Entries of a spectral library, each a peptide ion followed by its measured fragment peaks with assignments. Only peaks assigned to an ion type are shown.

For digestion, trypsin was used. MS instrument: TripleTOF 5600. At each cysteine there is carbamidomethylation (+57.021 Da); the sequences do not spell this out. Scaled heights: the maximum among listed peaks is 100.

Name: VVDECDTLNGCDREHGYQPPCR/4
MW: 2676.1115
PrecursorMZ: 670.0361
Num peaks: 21
171.150 85 a2
175.118 32 y1
199.145 32 b2
217.084 27 int DT
245.076 32 int DE
377.116 16 int CDT
432.197 27 y3
507.737 16 y8^2
512.236 48 y4-17
529.255 100 y4
650.304 19 y10^2
657.320 32 y5
816.338 31 y13^2
820.382 37 y6
827.005 53 y20^3
877.401 45 y7
929.920 32 y15^2
1014.454 27 y8
1117.944 16 y18^2
1745.726 64 y14
2234.933 16 y18
Est. probability: 99%